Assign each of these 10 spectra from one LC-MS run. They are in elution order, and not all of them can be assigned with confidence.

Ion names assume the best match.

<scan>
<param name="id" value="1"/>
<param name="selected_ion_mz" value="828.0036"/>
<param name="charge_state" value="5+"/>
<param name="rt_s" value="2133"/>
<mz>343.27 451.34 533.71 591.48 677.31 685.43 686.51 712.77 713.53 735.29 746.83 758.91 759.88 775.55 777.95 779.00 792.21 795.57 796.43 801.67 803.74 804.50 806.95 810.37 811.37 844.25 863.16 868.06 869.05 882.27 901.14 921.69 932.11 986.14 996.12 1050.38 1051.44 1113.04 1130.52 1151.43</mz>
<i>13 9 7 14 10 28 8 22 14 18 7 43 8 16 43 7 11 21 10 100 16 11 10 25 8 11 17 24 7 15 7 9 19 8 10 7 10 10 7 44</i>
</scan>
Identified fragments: 451.34 (y1), 685.43 (y3), 343.27 (y3^2+), 746.83 (y11^2+), 775.55 (y12^2+), 868.06 (y15^2+), 932.11 (y17^2+), 996.12 (y19^2+), 986.14 (y32^3+), 533.71 (b4^2+), 591.48 (b5^2+), 712.77 (b8^2+), 735.29 (b19^3+), 758.91 (b20^3+), 777.95 (b21^3+), 801.67 (b22^3+), 844.25 (b24^3+), 863.16 (b25^3+), 882.27 (b26^3+), 901.14 (b27^3+), 1113.04 (b33^3+), 1151.43 (b34^3+), 686.51 (y3 13C)
Candidate sequences:
1. (tmtpro)-LK(tmtpro)TDN(deam)AGDQHGGGGGGGGGAGAAGGGGGGENYDDPHK(tmtpro) (likely)
Precursor neutral mass: 4134.982 Da

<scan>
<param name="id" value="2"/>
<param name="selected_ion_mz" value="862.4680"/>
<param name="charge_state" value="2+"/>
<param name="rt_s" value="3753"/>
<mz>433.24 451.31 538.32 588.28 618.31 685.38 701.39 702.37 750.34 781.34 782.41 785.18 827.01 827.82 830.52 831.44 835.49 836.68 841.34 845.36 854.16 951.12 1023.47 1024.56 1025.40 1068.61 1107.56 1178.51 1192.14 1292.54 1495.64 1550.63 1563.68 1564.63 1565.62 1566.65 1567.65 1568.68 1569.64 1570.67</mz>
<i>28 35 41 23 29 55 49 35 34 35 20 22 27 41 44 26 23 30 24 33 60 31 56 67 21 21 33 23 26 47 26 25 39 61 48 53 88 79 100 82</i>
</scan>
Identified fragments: 588.28 (y6), 701.39 (y7), 830.52 (y8), 433.24 (b1), 618.31 (b3), 781.34 (b4), 1023.47 (b6), 782.41 (b4 13C), 831.44 (y8 13C)
Candidate sequences:
1. (tmtpro)-QNAYLELGGLGER (very likely)
PTMs: a TMTpro tag on the N-terminus; Chemical formula: C69[13C]7H123N19[15N]2O24; Monoisotopic mass: 1722.9225 Da; Matched intensity: 19%; Backbone bonds with an ion: 6 of 12; Precursor neutral mass: 1722.921 Da

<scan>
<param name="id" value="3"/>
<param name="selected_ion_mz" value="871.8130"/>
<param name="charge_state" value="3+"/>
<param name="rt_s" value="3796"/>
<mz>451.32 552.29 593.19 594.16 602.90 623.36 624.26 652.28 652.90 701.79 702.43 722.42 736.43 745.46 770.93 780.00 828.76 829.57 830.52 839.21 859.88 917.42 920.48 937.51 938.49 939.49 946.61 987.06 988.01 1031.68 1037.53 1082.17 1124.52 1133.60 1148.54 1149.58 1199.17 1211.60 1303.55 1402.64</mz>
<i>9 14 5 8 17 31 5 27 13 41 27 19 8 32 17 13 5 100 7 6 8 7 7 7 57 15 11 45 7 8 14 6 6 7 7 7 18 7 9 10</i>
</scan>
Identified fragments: 451.32 (y1), 552.29 (y2), 623.36 (y3), 722.42 (y4), 938.49 (y6), 1037.53 (y7), 1124.52 (y8), 1211.60 (y9), 917.42 (b6), 1133.60 (b8), 602.90 (b9^2+), 1303.55 (b10), 652.28 (b10^2+), 1402.64 (b11), 701.79 (b11^2+), 745.46 (b12^2+), 946.61 (b16^2+), 1031.68 (b18^2+), 920.48 (y6-18), 736.43 (b12-18^2+), 780.00 (b13-18^2+), 829.57 (b14-18^2+), 937.51 (b16-18^2+), 987.06 (b17-18^2+), 624.26 (y3 13C), 939.49 (y6 13C)
Candidate sequences:
1. (tmtpro)-EQANAVSEAVVSSVN(deam)TVATK(tmtpro) (very likely)
PTMs: a TMTpro tag on the N-terminus, deamidation on N15 and a TMTpro tag on K20; Chemical formula: C99[13C]14H191N25[15N]4O40; Monoisotopic mass: 2612.4154 Da; Matched intensity: 79%; Backbone bonds with an ion: 12 of 19; Source protein: Gamma-synuclein (SNCG, O76070); Precursor neutral mass: 2612.417 Da

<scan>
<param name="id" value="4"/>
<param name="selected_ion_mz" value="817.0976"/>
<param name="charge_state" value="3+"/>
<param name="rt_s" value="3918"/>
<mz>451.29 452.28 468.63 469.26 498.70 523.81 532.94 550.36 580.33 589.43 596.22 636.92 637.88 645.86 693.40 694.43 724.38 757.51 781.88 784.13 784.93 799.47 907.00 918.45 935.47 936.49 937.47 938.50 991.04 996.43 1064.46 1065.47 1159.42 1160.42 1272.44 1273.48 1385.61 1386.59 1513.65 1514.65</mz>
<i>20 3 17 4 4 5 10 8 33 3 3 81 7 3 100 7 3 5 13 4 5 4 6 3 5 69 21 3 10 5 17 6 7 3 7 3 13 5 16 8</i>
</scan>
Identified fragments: 451.29 (y1), 550.36 (y2), 724.38 (y4), 936.49 (y6), 468.63 (y6^2+), 1064.46 (y7), 532.94 (y7^2+), 589.43 (y8^2+), 645.86 (y9^2+), 996.43 (b7), 498.70 (b7^2+), 1159.42 (b8), 580.33 (b8^2+), 1272.44 (b9), 636.92 (b9^2+), 1385.61 (b10), 693.40 (b10^2+), 1513.65 (b11), 757.51 (b11^2+), 907.00 (b14^2+), 918.45 (y6-18), 991.04 (b16-18^2+), 452.28 (y1 13C), 937.47 (y6 13C), 1065.47 (y7 13C), 1160.42 (b8 13C), 1273.48 (b9 13C), 1386.59 (b10 13C), 1514.65 (b11 13C)
Candidate sequences:
1. (tmtpro)-GGETSEMYLIQPDSSVK(tmtpro) (near certain)
PTMs: a TMTpro tag on the N-terminus and a TMTpro tag on K17; Chemical formula: C94[13C]14H175N21[15N]4O36S; Monoisotopic mass: 2448.2703 Da; Matched intensity: 89%; Backbone bonds with an ion: 9 of 16; Source protein: Fibrinogen beta chain (FGB, P02675); Precursor neutral mass: 2448.271 Da

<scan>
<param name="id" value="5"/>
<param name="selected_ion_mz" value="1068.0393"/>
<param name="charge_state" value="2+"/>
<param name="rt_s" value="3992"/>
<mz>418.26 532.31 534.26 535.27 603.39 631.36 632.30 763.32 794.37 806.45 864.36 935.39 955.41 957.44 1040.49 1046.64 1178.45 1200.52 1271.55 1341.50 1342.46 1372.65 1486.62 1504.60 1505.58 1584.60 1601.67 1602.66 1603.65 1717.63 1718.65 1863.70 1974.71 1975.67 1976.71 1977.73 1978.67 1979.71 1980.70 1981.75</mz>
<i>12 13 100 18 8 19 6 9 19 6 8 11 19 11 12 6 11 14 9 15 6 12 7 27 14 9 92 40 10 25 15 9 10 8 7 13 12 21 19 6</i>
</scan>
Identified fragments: 534.26 (y4), 763.32 (y7), 864.36 (y8), 935.39 (y9), 1178.45 (y11), 1341.50 (y12), 1504.60 (y13), 1603.65 (y14), 1717.63 (y15), 418.26 (b1), 532.31 (b2), 631.36 (b3), 794.37 (b4), 957.44 (b5), 1200.52 (b7), 1271.55 (b8), 1372.65 (b9), 1601.67 (b12), 1863.70 (b14), 1584.60 (b12-17), 603.39 (a3), 535.27 (y4 13C), 1342.46 (y12 13C), 1505.58 (y13 13C), 1602.66 (b12 13C), 1718.65 (y15 13C)
Candidate sequences:
1. (tmtpro)-INVYYNEATGGN(deam)YVPR (near certain)
PTMs: a TMTpro tag on the N-terminus and deamidation on N12; Chemical formula: C90[13C]7H144N22[15N]2O30; Monoisotopic mass: 2134.0656 Da; Matched intensity: 78%; Backbone bonds with an ion: 10 of 15; Source protein: Tubulin beta-4A chain (TUBB4A, P04350); Precursor neutral mass: 2134.064 Da

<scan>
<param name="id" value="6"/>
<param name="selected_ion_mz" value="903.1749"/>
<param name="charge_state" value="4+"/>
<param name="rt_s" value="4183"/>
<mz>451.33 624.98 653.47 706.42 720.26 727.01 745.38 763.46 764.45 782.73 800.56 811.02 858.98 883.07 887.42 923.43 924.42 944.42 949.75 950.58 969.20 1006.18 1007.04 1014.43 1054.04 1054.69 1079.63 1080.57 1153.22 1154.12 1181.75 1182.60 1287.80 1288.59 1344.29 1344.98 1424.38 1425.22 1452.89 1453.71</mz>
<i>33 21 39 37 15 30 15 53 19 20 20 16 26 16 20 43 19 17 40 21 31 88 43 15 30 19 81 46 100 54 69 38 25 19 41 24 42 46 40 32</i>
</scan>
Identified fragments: 451.33 (y1), 706.42 (y4), 763.46 (y5), 923.43 (y6), 624.98 (y9^2+), 653.47 (y10^2+), 727.01 (y11^2+), 800.56 (y12^2+), 883.07 (y21^3+), 811.02 (b12^2+), 949.75 (b14^2+), 1006.18 (b15^2+), 1079.63 (b16^2+), 1153.22 (b17^2+), 1181.75 (b18^2+), 1287.80 (b20^2+), 1344.29 (b21^2+), 1424.38 (b22^2+), 745.38 (y5-18), 1452.89 (y11 or b23^2+), 764.45 (y5 13C), 924.42 (y6 13C)
Candidate sequences:
1. (tmtpro)-SLDQTDMHGDSEYNIM(ox)FGPDIC(cam)GPGTK(tmtpro) (very likely)
PTMs: a TMTpro tag on the N-terminus, oxidation on M16, carbamidomethylation on C22 and a TMTpro tag on K27; Chemical formula: C141[13C]14H239N35[15N]4O53S3; Monoisotopic mass: 3608.6719 Da; Matched intensity: 63%; Backbone bonds with an ion: 12 of 26; Source protein: Calreticulin (CALR, P27797); Precursor neutral mass: 3608.670 Da

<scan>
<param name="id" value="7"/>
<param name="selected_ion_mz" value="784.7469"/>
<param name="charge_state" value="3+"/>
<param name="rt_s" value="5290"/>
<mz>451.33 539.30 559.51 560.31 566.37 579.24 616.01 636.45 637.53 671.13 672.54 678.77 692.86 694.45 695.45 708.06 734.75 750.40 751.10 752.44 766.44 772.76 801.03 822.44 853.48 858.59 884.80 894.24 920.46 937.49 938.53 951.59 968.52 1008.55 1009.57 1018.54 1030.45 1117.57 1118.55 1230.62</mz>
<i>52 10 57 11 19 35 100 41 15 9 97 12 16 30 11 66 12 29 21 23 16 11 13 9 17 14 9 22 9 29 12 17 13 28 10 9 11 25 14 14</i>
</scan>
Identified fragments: 451.33 (y1), 566.37 (y2), 752.44 (y4), 853.48 (y5), 968.52 (y6), 579.24 (b7^2+), 636.45 (b8^2+), 692.86 (b9^2+), 750.40 (b10^2+), 801.03 (b11^2+), 858.59 (b12^2+), 894.24 (b13^2+), 951.59 (b14^2+)
Candidate sequences:
1. (tmtpro)-VIEHIMEDLDTN(deam)ADK(tmtpro) (near certain)
PTMs: a TMTpro tag on the N-terminus, deamidation on N12 and a TMTpro tag on K15; Chemical formula: C89[13C]14H168N20[15N]4O35S; Monoisotopic mass: 2351.2176 Da; Matched intensity: 32%; Backbone bonds with an ion: 8 of 14; Source protein: Protein S100-A9 (S100A9, P06702); Precursor neutral mass: 2351.219 Da

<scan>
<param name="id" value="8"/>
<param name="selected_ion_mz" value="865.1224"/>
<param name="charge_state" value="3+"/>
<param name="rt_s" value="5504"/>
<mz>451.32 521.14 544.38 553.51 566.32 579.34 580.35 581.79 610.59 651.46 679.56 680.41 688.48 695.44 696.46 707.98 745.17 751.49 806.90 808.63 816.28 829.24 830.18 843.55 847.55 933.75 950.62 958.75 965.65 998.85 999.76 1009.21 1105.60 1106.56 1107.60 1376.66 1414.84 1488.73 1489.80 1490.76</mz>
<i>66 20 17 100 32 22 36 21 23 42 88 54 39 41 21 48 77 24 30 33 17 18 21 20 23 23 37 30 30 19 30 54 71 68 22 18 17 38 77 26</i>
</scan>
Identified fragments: 451.32 (y1), 566.32 (y2), 695.44 (y3), 808.63 (y4), 1105.60 (y7), 553.51 (y7^2+), 688.48 (b9^2+), 1488.73 (b10), 745.17 (b10^2+), 829.24 (b12^2+), 679.56 (b9-18^2+), 696.46 (y3 13C)
Candidate sequences:
1. (tmtpro)-PWLEDDDSLLPAEIEDK(tmtpro) (very likely)
PTMs: a TMTpro tag on the N-terminus and a TMTpro tag on K17; Chemical formula: C104[13C]14H183N21[15N]4O39; Monoisotopic mass: 2592.3456 Da; Matched intensity: 42%; Backbone bonds with an ion: 7 of 16; Source protein: Interphotoreceptor matrix proteoglycan 2 (IMPG2, Q9BZV3); Precursor neutral mass: 2592.345 Da

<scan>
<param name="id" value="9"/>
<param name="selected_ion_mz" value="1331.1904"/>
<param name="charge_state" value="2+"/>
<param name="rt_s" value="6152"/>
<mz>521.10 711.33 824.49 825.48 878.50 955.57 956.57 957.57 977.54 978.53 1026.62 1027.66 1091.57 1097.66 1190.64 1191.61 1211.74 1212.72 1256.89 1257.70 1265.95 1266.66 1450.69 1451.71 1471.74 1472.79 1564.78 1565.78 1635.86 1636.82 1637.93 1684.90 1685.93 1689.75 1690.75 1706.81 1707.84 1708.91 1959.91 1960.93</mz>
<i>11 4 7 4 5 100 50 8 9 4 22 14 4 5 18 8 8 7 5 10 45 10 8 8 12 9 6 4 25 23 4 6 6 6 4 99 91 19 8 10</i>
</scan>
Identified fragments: 955.57 (y9), 1026.62 (y10), 1097.66 (y11), 1211.74 (y12), 1471.74 (y14), 1684.90 (y16), 878.50 (b6), 977.54 (b7), 1091.57 (b8), 1190.64 (b9), 1450.69 (b11), 1564.78 (b12), 1635.86 (b13), 1706.81 (b14), 1959.91 (b17), 1689.75 (b14-17), 956.57 (y9 13C), 978.53 (b7 13C), 1027.66 (y10 13C), 1191.61 (b9 13C), 1212.72 (y12 13C), 1451.71 (b11 13C), 1472.79 (y14 13C), 1565.78 (b12 13C), 1636.82 (b13 13C), 1685.93 (y16 13C), 1690.75 (b14-17 13C), 1707.84 (b14 13C), 1960.93 (b17 13C)
Candidate sequences:
1. (tmtpro)-NVSTGDVNVEMNAAPGVDLTQLL (very likely)
PTMs: a TMTpro tag on the N-terminus; Chemical formula: C107[13C]7H190N28[15N]2O40S; Monoisotopic mass: 2660.3652 Da; Matched intensity: 82%; Backbone bonds with an ion: 9 of 22; Source protein: Keratin, type I cytoskeletal 10 (KRT10, P13645); Precursor neutral mass: 2660.366 Da

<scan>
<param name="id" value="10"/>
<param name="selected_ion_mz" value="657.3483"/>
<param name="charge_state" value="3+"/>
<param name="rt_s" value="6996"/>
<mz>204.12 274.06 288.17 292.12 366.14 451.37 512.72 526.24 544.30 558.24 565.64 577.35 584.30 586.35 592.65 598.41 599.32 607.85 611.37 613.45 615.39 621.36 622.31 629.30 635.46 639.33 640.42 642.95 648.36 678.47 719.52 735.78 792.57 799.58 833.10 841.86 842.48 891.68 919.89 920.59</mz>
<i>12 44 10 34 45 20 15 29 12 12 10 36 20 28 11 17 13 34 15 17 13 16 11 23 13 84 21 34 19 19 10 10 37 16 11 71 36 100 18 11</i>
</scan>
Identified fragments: 288.17 (y3), 615.39 (y6), 799.58 (y8), 586.35 (b8^2+), 642.95 (b9^2+), 678.47 (b10^2+), 735.78 (b11^2+), 792.57 (b12^2+), 841.86 (b13^2+), 891.68 (b14^2+), 919.89 (b15^2+), 577.35 (b8-18^2+), 833.10 (b13-18^2+)
Candidate sequences:
1. (tmtpro)-SGETEDTFIADLVVGL (toss-up)
Precursor neutral mass: 1969.023 Da

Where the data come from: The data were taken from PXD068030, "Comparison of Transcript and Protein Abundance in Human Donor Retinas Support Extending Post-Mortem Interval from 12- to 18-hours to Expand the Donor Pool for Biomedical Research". Sample: Homo sapiens. Recorded for this sample: material: retina (macular punch inferior to fovea); mixed in multiplex: post-mortem interval 12 h and 18 h, 7 donors; fraction: high pH fraction 22% acetonitrile. Protein digestion was performed with trypsin. Mass spectrometer Orbitrap Eclipse, fragmentation CID. Fragments were measured at unit resolution, so match them within 0.5 m/z.